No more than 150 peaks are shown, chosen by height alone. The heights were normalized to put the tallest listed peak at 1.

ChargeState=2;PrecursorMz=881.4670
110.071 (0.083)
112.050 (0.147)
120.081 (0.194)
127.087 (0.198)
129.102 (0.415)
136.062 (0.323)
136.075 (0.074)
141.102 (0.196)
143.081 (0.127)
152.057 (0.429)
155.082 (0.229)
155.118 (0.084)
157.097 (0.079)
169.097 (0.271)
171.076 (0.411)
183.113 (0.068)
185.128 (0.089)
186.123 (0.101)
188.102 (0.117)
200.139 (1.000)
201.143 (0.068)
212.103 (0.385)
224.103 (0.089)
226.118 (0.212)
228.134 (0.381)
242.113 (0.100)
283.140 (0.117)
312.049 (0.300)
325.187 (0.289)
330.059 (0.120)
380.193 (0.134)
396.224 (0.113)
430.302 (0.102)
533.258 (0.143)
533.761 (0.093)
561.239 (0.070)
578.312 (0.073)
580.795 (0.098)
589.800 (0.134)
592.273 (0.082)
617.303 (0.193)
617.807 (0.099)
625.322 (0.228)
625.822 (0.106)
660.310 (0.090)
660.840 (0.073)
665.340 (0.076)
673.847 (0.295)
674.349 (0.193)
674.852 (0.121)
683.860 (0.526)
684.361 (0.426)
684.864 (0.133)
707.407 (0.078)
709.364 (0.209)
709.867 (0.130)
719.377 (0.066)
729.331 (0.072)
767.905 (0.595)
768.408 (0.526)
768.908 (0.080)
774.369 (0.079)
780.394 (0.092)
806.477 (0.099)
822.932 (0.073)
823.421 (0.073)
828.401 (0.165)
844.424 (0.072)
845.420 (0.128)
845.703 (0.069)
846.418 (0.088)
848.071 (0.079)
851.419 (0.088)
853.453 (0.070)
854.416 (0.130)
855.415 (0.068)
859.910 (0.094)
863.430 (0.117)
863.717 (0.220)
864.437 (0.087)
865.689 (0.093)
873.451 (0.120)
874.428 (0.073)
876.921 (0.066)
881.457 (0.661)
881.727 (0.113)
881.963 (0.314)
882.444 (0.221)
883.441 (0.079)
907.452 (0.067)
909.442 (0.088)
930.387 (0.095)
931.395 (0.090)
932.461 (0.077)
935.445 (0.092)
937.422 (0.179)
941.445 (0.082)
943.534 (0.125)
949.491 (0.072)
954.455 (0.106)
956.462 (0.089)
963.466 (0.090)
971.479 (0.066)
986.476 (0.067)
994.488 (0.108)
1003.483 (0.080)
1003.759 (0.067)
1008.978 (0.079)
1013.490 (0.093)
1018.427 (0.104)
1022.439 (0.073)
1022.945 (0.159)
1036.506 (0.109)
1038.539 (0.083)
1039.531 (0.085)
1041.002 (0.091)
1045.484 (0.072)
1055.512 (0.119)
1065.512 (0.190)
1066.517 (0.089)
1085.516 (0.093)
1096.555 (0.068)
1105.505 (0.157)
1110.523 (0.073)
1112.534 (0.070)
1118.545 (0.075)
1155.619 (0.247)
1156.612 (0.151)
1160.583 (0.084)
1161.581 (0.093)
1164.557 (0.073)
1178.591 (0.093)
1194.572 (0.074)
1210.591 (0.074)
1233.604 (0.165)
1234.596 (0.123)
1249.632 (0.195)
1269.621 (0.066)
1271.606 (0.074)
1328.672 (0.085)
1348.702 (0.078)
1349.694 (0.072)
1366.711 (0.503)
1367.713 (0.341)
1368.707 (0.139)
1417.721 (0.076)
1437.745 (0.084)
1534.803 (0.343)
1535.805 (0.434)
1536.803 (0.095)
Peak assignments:
m/z 110.071: H immonium
m/z 136.075: Y immonium
m/z 200.139: a2
m/z 201.143: a2 M+1
m/z 228.134: b2
m/z 283.140: int(APN)
m/z 325.187: b3
m/z 380.193: int(PAPN)
m/z 396.224: b4
m/z 430.302: y4
m/z 561.239: int(PNPDH)
m/z 578.312: y11 2+
m/z 592.273: int(PAPNPD)
m/z 660.310: int(PNPDHV)
m/z 683.860: y13 2+
m/z 684.361: y13 2+ M+1
m/z 684.864: y13 2+ M+2
m/z 707.407: y7
m/z 719.377: y14 2+
m/z 767.905: y15 2+
m/z 768.408: y15 2+ M+1
m/z 768.908: y15 2+ M+2
m/z 806.477: y8
m/z 822.932: b16 2+
m/z 943.534: y9
m/z 956.462: b9
m/z 1155.619: y11
m/z 1156.612: y11 M+1
m/z 1348.702: y13-H2O
m/z 1349.694: y13-H2O M+1
m/z 1366.711: y13
m/z 1367.713: y13 M+1
m/z 1368.707: y13 M+2
m/z 1437.745: y14
m/z 1534.803: y15
m/z 1535.805: y15 M+1
m/z 1536.803: y15 M+2
Best match: NLPAPNPDHVGGYKLAV
Probability correct: 99%
Competing matches: none in contention
Precursor mass error: -0.9 ppm
Intensity explained: 35%
Measured neutral mass: 1760.919 Da
Residues whose order the peaks leave open: N1-L2, P5-N6, P7-D8, G11-Y13, K14-A16

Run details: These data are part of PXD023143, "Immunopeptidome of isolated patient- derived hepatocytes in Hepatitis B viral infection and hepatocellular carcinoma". The sample was sourced from Homo sapiens. The sample: extract: HLA-I bound peptides (immunoprecipitation). Note that the peptides were measured with no protease digestion. Instrument: Orbitrap Fusion Lumos, HCD.